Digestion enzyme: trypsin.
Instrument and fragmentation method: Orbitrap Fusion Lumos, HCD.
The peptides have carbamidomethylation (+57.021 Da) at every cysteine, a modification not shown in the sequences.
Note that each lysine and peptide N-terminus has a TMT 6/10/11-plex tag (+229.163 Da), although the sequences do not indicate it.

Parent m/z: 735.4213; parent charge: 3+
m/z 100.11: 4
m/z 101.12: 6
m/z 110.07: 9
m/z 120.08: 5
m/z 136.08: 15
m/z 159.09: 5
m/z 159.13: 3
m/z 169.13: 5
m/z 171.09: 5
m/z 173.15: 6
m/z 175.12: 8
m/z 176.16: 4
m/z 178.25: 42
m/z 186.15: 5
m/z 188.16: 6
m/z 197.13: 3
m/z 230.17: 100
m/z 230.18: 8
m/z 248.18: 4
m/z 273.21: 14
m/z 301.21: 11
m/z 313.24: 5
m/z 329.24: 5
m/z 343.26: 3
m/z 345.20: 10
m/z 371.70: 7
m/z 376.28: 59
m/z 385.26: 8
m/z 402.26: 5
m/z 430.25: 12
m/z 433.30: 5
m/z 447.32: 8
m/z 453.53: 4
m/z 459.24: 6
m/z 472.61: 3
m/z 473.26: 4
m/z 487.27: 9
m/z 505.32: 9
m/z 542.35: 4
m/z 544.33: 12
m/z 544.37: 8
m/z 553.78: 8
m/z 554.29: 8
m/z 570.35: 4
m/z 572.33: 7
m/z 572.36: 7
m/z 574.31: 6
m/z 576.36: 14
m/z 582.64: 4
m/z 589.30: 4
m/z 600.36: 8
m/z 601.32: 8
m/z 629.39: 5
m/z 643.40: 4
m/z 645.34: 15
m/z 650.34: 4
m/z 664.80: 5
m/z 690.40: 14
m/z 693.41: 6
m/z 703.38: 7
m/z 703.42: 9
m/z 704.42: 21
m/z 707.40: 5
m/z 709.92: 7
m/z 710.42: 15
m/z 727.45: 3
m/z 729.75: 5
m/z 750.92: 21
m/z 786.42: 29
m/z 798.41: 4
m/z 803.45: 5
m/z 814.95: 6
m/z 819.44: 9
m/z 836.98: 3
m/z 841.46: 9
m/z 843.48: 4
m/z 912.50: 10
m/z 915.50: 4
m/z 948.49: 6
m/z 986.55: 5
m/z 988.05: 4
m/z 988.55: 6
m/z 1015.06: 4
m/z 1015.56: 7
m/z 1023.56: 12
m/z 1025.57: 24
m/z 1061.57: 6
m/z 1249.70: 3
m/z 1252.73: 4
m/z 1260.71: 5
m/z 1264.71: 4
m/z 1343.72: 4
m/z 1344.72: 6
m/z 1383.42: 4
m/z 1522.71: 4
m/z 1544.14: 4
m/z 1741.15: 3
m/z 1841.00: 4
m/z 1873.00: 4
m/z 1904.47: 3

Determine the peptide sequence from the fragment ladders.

Precursor neutral mass is 2203.242 Da (m/z 735.4213, charge state 3+).

y fragments, read from the C-terminus, starting with one water and one proton (19.018):
y1 376.28: +357.26 = K(+229.16)
y2 505.32: +129.04 = E
y3 576.36: +71.04 = A
y4 704.42: +128.06 = Q
y5 819.44: +115.02 = D
y6 948.49: +129.05 = E
y7 1061.57: +113.08 = L/I
Last y -> MH+ (whole peptide): 1142.68 = a stretch that the mass alone does not identify

From a start of one proton (1.007), the b ions read from the N-terminal end:
b1 301.21: +300.20 = A with the terminal +229.16
b2 430.25: +129.04 = E
b3 487.27: +57.02 = G
b4 600.36: +113.09 = L/I
b 786.42: +186.06 = perhaps W, or A + D, or E + G (order unknown)

Across the two ladders, b 786.42 to the complement of y 1061.57: 357.27 = K(+229.16)

These singly charged ions give only part of the sequence: AEGL[186.06 Da]KLEDQAEK. Each L may be isoleucine.

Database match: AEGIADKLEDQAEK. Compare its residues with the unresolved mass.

186.06 Da is AD, whose residues add up to 186.064.
Peptide mass: 2203.230 Da (calculated).

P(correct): 99%
Matched peaks: 230.17 = whole tag, 273.21 = a1, 301.21 = b1, 376.28 = y1, 402.26 = a2, 430.25 = b2, 487.27 = b3, 505.32 = y2, 544.33 = int. ADK, 572.36 = a4, 576.36 = y3, 600.36 = b4, 693.41 = b9++, 704.42 = y4, 709.92 = y8++, 729.75 = p-NH3+++, 750.92 = b10++, 786.42 = b6, 814.95 = b11++, 819.44 = y5, 841.46 = b12-H2O++, 948.49 = y6, 1061.57 = y7